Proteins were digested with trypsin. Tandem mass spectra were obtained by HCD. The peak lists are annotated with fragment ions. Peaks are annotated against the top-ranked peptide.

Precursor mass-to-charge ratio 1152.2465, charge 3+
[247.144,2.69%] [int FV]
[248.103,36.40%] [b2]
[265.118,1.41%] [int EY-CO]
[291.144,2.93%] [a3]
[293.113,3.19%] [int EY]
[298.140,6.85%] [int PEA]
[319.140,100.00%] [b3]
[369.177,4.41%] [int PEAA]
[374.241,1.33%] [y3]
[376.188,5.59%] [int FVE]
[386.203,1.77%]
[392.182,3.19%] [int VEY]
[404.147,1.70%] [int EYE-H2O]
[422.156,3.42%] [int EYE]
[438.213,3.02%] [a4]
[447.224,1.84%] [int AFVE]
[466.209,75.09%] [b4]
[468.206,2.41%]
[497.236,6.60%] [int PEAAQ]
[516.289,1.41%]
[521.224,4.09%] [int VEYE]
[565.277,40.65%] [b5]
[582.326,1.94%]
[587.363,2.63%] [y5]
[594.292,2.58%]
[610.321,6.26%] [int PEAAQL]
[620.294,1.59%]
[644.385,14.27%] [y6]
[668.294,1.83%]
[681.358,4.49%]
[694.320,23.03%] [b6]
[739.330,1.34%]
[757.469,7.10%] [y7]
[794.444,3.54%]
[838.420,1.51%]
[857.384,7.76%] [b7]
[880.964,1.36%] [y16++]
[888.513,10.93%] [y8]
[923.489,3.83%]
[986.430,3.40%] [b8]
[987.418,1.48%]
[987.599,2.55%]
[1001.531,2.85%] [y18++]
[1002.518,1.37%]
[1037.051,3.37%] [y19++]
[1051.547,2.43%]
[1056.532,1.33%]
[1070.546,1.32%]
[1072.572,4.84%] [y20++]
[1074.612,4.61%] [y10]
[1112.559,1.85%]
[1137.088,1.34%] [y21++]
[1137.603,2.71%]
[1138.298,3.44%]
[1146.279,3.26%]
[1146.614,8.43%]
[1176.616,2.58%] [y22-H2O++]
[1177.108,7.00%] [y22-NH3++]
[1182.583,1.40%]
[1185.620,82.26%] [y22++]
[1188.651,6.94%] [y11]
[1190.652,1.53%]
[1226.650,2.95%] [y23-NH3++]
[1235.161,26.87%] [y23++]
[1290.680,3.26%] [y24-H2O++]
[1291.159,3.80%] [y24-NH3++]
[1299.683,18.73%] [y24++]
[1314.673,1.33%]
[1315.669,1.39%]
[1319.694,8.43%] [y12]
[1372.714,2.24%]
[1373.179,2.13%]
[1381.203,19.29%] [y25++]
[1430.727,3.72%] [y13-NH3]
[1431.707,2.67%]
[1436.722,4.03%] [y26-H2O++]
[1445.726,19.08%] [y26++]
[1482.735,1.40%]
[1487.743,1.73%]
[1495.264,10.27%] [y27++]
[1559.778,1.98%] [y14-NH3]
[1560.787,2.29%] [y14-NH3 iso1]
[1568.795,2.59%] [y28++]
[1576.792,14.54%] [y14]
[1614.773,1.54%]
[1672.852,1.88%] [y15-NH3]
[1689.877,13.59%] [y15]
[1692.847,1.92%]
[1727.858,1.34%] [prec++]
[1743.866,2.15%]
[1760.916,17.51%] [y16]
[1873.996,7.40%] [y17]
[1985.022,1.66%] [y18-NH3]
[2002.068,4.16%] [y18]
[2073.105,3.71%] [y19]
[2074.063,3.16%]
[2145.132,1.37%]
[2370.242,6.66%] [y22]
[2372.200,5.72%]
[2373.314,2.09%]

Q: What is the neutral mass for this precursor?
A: Applying (m/z − 1.00728) × 3 yields 3453.718 Da.

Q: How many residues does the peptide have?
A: A total of 31 residues.

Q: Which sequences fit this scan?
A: [Carbamyl]-GFAFVEYEVPEAAQLALEQMNSVMLGGRNIK
Assignment confidence: very high

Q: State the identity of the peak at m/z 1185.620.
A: The m/z 1185.620 peak is y22++, meaning the last 22 residues (PEAAQLALEQMNSVMLGGRNIK), charge 2+.

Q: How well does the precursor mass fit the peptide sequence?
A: We calculate m/z 1152.2426, so the error is +3.3 ppm.

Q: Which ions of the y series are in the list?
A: y3, y5, y6, y7, y8, y10, y11, y12, y14, y15, y16, y17, y18, y19, y20, y21, y22, y23, y24, y25, y26, y27 and y28.